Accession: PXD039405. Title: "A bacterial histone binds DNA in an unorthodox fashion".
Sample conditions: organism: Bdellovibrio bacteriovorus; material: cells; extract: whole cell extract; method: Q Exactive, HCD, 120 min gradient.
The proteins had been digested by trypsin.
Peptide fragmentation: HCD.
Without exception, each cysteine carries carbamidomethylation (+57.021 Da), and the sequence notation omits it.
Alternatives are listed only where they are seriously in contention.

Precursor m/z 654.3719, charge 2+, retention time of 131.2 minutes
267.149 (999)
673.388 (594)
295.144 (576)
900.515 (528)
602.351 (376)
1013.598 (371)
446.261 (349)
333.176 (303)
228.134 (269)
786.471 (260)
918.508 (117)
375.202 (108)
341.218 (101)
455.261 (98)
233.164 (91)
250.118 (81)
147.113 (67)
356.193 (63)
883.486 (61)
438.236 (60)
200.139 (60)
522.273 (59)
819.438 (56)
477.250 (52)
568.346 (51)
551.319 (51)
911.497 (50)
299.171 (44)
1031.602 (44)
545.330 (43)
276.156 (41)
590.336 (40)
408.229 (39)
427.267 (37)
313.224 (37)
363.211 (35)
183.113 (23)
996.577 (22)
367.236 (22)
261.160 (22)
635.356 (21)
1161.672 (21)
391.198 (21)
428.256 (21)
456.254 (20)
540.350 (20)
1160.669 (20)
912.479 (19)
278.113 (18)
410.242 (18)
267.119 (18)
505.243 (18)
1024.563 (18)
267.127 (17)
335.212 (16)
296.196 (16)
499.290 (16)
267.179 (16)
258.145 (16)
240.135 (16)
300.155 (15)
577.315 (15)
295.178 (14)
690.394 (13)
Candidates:
* FFINLAGVIGEK (very strong)
Molecular formula: C63H98N14O16
Precursor error: +0.6 ppm
Bond coverage: 11 of 11
Precursor neutral mass: 1306.729 Da
Peak identities: 147.11 y1 | 276.16 y2 | 333.18 y3 | 446.26 y4 | 545.33 y5 | 602.35 y6 | 673.39 y7 | 786.47 y8 | 900.52 y9 | 1013.60 y10 | 1160.67 y11 | 295.14 b2 | 408.23 b3 | 522.27 b4 | 635.36 b5 | 258.15 y2-H2O | 883.49 y9-NH3 | 996.58 y10-NH3 | 505.24 b4-NH3 | 267.15 a2 | 200.14 int(IN-CO) | 228.13 int(IN) | 233.16 int(FI-CO) | 261.16 int(FI) | 299.17 int(NLA) | 300.16 int(IGE) | 341.22 int(INL) | 356.19 int(NLAG) | 375.20 int(FIN) | 1161.67 y11 M+1